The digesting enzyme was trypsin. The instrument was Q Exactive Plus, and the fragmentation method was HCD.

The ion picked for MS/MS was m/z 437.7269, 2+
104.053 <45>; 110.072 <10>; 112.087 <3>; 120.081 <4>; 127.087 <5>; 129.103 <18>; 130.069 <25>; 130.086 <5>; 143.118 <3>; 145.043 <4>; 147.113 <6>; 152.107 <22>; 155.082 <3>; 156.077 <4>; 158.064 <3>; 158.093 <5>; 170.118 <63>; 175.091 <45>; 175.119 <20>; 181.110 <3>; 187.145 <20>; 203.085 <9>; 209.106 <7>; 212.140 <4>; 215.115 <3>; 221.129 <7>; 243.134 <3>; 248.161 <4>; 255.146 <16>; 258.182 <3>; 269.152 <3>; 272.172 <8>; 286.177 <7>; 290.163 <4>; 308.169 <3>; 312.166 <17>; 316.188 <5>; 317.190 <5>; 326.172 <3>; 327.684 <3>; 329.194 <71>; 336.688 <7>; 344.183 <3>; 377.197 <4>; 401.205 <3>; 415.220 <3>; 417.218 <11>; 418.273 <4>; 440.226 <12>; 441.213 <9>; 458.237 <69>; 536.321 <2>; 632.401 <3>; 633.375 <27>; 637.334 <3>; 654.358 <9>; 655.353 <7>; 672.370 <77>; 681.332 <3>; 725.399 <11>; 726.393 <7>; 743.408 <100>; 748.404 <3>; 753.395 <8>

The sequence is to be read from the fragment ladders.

The 2+ precursor ion, m/z 437.7269, has neutral mass 873.439 Da.

From a start of water plus a proton (19.018), the y ions read from the C-terminal end:
y1 175.119: +156.101 = R
y2 272.172: +97.053 = P
y3 329.194: +57.022 = G
y4 458.237: +129.043 = E
y? 672.370: +214.133 = tentatively L/I + T, order unknown
y? 743.408: +71.038 = A
The whole peptide (MH+) lies 131.04 above the last y ion, matching M

The b-ion series, read from the N-terminus, with a start of 1.007 (one proton):
b2 203.085: +202.078 = tentatively A + M, or D + S, or T + T, order unknown
b? 417.218: +214.133 = tentatively L/I + T, order unknown

Result: MA[gap 214.133]EGPR, incomplete where a mass is shown.

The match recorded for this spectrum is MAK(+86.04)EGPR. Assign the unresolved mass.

214.133: K(+86.04), 214.132 by calculation
Peptide mass: 873.438 Da (calculated).

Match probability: 0.90
Assigned peaks:
y6	743.408
y5	672.370
y3	329.194
y4	458.237
imm M	104.053
a2	175.091
y1	175.119
y3-NH3	312.166
y2-NH3	255.146
y4-H2O	440.226
y6-H2O	725.399
b3	417.218
y4-NH3	441.213
y5-H2O	654.358
b2	203.085
y2	272.172
internal AK(+86.04)	286.177
y5++	336.688
y1-NH3	158.093
internal K(+86.04)E-CO	316.188
internal GP-CO	127.087
internal GP	155.082
internal AK(+86.04)-CO	258.182
internal K(+86.04)E-H2O	326.172
internal K(+86.04)E	344.183
internal AK(+86.04)E	415.220
internal K(+86.04)EG	401.205
y5-H2O++	327.684
imm R-NH3	112.087